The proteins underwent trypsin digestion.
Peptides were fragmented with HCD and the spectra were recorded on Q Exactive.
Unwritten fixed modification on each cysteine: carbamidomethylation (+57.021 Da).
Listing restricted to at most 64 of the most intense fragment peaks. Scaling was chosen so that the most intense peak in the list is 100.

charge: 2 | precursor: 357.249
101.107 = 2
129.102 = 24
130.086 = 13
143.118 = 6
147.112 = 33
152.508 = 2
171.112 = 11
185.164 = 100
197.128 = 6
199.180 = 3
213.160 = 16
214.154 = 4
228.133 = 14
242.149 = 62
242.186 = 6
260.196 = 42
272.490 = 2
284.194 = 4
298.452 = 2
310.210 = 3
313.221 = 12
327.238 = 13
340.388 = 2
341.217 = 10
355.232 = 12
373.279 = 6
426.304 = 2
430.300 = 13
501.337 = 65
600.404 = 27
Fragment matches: [(101.11, "imm K"), (129.10, "y1-H2O"), (130.09, "y1-NH3"), (143.12, "int VA-CO"), (147.11, "y1"), (171.11, "int VA"), (185.16, "a2"), (213.16, "b2"), (228.13, "int VAG"), (242.15, "int AGL"), (242.19, "y2-H2O"), (260.20, "y2"), (284.19, "b3"), (313.22, "a4"), (341.22, "b4"), (355.23, "int AGLL"), (373.28, "y3"), (430.30, "y4"), (501.34, "y5"), (600.40, "y6")]
Interpretation: IVAGLLK - 99%
Bond coverage: 6 of 6 | Order taken from the database: none